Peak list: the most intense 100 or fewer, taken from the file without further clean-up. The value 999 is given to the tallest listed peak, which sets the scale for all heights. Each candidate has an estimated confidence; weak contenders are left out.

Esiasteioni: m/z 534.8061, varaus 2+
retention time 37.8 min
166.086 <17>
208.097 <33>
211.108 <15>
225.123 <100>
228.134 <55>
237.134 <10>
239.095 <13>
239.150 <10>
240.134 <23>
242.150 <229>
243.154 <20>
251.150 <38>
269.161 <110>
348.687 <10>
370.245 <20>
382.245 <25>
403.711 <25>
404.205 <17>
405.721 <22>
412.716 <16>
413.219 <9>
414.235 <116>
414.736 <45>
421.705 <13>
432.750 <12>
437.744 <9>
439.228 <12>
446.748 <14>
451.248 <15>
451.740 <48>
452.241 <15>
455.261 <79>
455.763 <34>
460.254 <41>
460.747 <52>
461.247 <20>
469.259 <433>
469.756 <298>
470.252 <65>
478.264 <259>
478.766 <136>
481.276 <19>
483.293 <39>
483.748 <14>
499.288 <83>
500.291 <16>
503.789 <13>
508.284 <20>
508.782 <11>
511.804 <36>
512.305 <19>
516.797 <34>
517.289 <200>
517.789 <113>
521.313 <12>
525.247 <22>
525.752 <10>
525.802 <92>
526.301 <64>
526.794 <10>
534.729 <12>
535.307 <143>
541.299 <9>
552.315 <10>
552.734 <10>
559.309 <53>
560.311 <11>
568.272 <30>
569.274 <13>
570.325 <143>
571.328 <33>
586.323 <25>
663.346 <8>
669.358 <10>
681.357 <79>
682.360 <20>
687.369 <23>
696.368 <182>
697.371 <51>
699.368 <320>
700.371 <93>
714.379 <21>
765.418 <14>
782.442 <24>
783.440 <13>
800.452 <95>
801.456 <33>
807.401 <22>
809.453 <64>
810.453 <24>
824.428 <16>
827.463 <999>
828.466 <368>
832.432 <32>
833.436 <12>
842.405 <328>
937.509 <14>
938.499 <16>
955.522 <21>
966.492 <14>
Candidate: IQKESTLHL
Match confidence: very strong
Modifications: none; Elemental formula: C47H81N13O15; Error: +0.1 ppm; Share of listed intensity explained: 70%; Bond coverage: 8 of 8; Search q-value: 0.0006; Neutral mass: 1067.598 Da; Residues whose order the peaks leave open: none
Ion assignments: [(225.123, "b2-NH3"), (242.150, "b2"), (243.154, "b2 isotope"), (251.150, "y2-H2O"), (269.161, "y2"), (370.245, "b3"), (382.245, "y3"), (405.721, "y7-NH3^2"), (414.235, "y7^2"), (414.736, "y7^2 isotope"), (439.228, "internal STLH"), (460.254, "b8-H2O^2"), (460.747, "b8-NH3^2"), (461.247, "b8-NH3^2 isotope"), (469.259, "b8^2"), (469.756, "b8^2 isotope"), (478.264, "y8^2"), (478.766, "y8^2 isotope"), (481.276, "b4-H2O"), (483.293, "y4"), (499.288, "b4"), (500.291, "b4 isotope"), (525.802, "prec-H2O^2"), (526.301, "prec-H2O^2 isotope"), (552.315, "y5-H2O"), (570.325, "y5"), (571.328, "y5 isotope"), (586.323, "b5"), (669.358, "b6-H2O"), (681.357, "y6-H2O"), (682.360, "y6-H2O isotope"), (687.369, "b6"), (699.368, "y6"), (700.371, "y6 isotope"), (782.442, "b7-H2O"), (783.440, "b7-H2O isotope"), (800.452, "b7"), (801.456, "b7 isotope"), (809.453, "y7-H2O"), (810.453, "y7-H2O isotope"), (827.463, "y7"), (828.466, "y7 isotope"), (937.509, "b8"), (938.499, "y8-NH3"), (955.522, "y8")]

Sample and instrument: Organism(s): Homo sapiens. Recorded for this sample: material: tumor tissue; clinical group: clear cell renal cell carcinoma; extract: HLA class I peptides (W6/32 immunoprecipitation). No protease was used to prepare these peptides. Peptides were fragmented with CID and the spectra were recorded on LTQ Orbitrap.